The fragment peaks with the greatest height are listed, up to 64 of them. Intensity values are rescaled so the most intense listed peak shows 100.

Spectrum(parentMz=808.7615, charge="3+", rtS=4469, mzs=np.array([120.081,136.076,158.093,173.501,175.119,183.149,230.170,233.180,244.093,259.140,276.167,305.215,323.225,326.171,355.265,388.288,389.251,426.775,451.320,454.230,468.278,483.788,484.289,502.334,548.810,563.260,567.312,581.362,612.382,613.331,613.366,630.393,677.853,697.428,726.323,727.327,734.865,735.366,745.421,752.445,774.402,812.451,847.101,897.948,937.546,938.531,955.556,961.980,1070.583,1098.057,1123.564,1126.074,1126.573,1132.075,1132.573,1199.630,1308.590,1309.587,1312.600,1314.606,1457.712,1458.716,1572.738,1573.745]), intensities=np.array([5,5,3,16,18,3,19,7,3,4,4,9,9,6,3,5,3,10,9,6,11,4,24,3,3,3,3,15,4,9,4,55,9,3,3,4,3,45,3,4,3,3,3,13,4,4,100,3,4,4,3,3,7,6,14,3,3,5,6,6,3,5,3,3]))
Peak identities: y1-NH3 158.093, y1 175.119, internal DQ 244.093, y2-NH3 259.140, y2 276.167, cleaved tag 305.215, internal DPL 326.171, y3 389.251, b2++ 426.775, internal PLDQ 454.230, b3++ 484.289, y4 502.334, b4++ 548.810, y14+++ 563.260, internal PLDQL 567.312, y5-H2O 612.382, b5++ 613.331, y5-NH3 613.366, y5 630.393, b6++ 677.853, b7++ 735.366, y6 745.421, b10++ 897.948, y8-H2O 937.546, y8-NH3 938.531, y8 955.556, b11++ 961.980, y9 1070.583, y10 1199.630, y12 1457.712, y12 M+1 1458.716, y13 1572.738, y13 M+1 1573.745
Leading candidate: [TMTpro]-K[TMTpro]DDEEEDPLDQLITR
Chance of being right: 0.99
Competing matches: none in contention
Theoretical neutral mass: 2423.2677 Da
Error: -2.1 ppm
Matched intensity: 66%
Cleavages seen: 13 of 14
Source protein: Chchd8 protein (Coa4, A0A8I6GLA4)
Residues: 17-31
Protein's organism: Rattus norvegicus
Observed mass: 2423.263 Da
Stretches of unproven order: P8-L9

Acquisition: The analysed material came from Rattus norvegicus. Enzymatic digestion was performed using trypsin. Which instrument and fragmentation? Orbitrap Fusion and HCD.